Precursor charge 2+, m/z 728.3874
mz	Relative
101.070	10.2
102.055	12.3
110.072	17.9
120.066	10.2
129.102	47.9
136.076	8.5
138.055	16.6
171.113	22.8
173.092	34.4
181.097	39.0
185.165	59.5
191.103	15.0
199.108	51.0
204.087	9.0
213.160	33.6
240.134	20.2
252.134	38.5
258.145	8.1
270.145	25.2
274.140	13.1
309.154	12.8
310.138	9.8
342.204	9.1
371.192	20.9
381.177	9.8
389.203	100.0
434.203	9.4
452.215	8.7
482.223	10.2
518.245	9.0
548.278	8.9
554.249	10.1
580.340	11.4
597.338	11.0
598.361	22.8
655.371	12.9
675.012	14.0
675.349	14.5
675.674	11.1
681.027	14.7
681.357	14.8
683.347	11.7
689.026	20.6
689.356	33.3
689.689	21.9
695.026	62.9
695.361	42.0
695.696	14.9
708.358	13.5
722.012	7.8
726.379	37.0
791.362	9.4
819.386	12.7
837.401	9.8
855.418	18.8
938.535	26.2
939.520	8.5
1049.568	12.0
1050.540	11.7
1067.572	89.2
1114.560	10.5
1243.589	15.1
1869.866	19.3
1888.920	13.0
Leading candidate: LVEKQGPSVEPTAT
ID confidence: 99%
Not ruled out: none
Chemical formula: C63H106N16O23
Calculated mass: 1454.7617 Da
Precursor mass error: -1.0 ppm
Bond coverage: 8 of 13
Protein's organism: Mus musculus
Neutral mass: 1454.760 Da
Stretches of unproven order: L1-V2, K4-Q5, P7-V9, P11-T12
Fragment matches:
- y1 +T, 120.066
- y2 +A, 191.103
- y4 +PT, 389.203
- y5 +E, 518.245
- y11, 1114.560
- b2 +LV, 213.160
- b3 +E, 342.204
- b5 +KQ, 598.361
- b6 +G, 655.371
- b9 +PSV, 938.535
- b10 +E, 1067.572
- y1-H2O, 102.055
- y2-H2O, 173.092
- y3-H2O, 274.140
- y4-H2O, 371.192
- b5-H2O, 580.340
- b10-H2O, 1049.568
- b10-NH3, 1050.540
- a2, 185.165
- int(PTA-H2O), 252.134
- int(PTA), 270.145
- imm(Q), 101.070

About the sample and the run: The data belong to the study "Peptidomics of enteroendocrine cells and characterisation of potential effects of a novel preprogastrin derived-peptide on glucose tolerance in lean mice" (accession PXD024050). Organism(s): Mus musculus. Digestion protocol: none (no protease). Run on Q Exactive.